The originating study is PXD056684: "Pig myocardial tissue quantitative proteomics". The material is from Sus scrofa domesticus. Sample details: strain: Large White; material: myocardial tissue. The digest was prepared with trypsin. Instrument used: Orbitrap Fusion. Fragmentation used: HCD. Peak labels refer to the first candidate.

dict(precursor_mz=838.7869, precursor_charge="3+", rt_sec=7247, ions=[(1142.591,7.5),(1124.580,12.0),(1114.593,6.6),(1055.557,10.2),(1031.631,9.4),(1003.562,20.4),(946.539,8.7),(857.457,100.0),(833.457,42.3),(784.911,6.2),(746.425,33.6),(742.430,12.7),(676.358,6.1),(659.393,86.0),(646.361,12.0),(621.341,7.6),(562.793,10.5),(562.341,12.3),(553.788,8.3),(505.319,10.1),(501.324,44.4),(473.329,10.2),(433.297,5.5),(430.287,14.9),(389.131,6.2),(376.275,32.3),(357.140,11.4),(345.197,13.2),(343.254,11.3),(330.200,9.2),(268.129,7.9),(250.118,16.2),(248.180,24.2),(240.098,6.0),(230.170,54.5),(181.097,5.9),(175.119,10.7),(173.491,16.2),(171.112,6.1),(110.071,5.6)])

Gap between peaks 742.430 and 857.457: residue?
Gap of 115.027 observed, consistent with residue mass 115.027 for aspartate (D).

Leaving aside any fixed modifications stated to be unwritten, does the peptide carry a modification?
Yes - a TMT 6/10/11-plex tag on the N-terminus and a TMT 6/10/11-plex tag on K21.

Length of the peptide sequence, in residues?
Peptide length = 21 residues.

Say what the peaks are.
376.275: y1 +K[TMT6plex], 505.319: y2 +E, 562.341: y3 +G, 659.393: y4 +P, 330.200: y4++, 746.425: y5 +S, 833.457: y6 +S, 946.539: y7 +L, 1003.562: y8 +G, 343.254: b1 +[TMT6plex]-L, 430.287: b2 +S, 501.324: b3 +A, 742.430: b6 +PGS, 857.457: b7 +D, 1055.557: b9 +PT, 1142.591: b10 +S, 1114.593: y9-NH3, 621.341: y10-H2O++, 1124.580: b10-H2O, 473.329: a3, 171.112: int(GL), 357.140: int(PGSD), 230.170: cleaved tag

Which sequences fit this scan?
  [TMT6plex]-LSAPGSDPTSLQQGLSSPGEK[TMT6plex] (almost certain)

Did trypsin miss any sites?
Count: 0.

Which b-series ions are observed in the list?
b1, b2, b3, b6, b7, b9 and b10.

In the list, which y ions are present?
y1, y2, y3, y4, y5, y6, y7 and y8.

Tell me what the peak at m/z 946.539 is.
The peak at m/z 946.539 belongs to y7, i.e. the last 7 residues (LSSPGEK), charge 1+.